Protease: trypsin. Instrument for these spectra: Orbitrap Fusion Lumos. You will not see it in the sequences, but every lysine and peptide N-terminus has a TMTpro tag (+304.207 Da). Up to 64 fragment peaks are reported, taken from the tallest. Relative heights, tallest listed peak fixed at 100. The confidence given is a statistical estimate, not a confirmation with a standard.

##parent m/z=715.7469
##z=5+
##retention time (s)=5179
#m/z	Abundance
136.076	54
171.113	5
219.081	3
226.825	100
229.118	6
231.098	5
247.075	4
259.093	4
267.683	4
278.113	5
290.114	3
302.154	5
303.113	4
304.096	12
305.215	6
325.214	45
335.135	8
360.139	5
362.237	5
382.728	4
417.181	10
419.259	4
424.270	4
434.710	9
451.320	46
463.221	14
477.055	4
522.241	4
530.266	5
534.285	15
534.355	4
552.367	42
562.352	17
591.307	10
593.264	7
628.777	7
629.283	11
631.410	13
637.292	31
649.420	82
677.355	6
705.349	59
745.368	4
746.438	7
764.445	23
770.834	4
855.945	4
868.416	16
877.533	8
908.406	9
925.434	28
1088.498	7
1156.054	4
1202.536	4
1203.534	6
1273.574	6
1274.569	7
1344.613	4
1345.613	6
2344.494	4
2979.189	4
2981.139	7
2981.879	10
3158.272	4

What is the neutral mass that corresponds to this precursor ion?
(m/z − 1.00728) × 5 = 3573.698 Da.

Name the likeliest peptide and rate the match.
* GGDGNYGYNAATEEYGNMIDMGILDPTK	secure, 99%

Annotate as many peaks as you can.
136.08 immonium Y; 171.11 internal-GI; 219.08 internal-DM-CO; 229.12 internal-ID; 231.10 internal-TE; 247.08 internal-DM; 259.09 internal-EE; 267.68 y2-H2O²⁺; 278.11 internal-NY; 302.15 internal-MGI; 303.11 internal-GNM; 304.10 internal-DMG; 305.22 cleaved tag; 325.21 y3²⁺; 335.14 internal-GNY; 360.14 internal-TEE; 362.24 b1; 382.73 y4²⁺; 417.18 internal-IDMG; 419.26 b2; 451.32 y1; 534.29 b3; 534.36 y2-H2O; 552.37 y2; 591.31 b4; 631.41 y3-H2O; 649.42 y3; 677.36 a5; 705.35 b5; 746.44 y4-H2O; 764.45 y4; 868.42 b6; 877.53 y5; 908.41 b7-NH3; 925.43 b7; 1088.50 b8; 1202.54 b9; 1273.57 b10; 1274.57 b10 isotope; 1344.61 b11